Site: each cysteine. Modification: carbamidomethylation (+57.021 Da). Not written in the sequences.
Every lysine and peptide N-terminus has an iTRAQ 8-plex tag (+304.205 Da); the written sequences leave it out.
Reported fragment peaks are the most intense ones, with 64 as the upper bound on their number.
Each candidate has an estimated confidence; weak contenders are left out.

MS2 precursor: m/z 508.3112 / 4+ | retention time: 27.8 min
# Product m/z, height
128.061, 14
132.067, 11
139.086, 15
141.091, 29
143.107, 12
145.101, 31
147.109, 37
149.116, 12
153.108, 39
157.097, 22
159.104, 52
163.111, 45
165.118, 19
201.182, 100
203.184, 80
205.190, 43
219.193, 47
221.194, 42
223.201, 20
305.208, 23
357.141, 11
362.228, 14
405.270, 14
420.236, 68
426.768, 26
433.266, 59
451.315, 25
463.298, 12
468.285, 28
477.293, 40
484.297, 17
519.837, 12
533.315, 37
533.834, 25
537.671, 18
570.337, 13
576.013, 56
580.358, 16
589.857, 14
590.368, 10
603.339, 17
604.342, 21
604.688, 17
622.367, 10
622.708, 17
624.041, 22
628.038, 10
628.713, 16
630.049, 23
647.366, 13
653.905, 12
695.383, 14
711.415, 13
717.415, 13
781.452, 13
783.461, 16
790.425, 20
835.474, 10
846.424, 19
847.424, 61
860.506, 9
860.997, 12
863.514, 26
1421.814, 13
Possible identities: {"DKTLLRDEK": "99%"}
Calculated mass: 2029.2300 Da
Precursor error: -7.0 ppm
Share of listed intensity explained: 21%
Backbone bonds with an ion: 8 of 8
Stretches of unproven order: none
Peak annotations: tag ion (305.208), b1+ (420.236), b2++ (426.768), y1+ (451.315), b3-H2O++ (468.285), b3++ (477.293), b7+++ (484.297), b4++ (533.834), y8+++ (537.671), y2+ (580.358), y7++ (589.857), b5++ (590.368), y3+ (695.383), b8-H2O++ (781.452)

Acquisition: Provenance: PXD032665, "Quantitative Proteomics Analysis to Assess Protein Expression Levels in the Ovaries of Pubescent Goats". The sample was taken from Capra hircus. Enzyme used for proteolysis: trypsin. Measured on Q Exactive HF.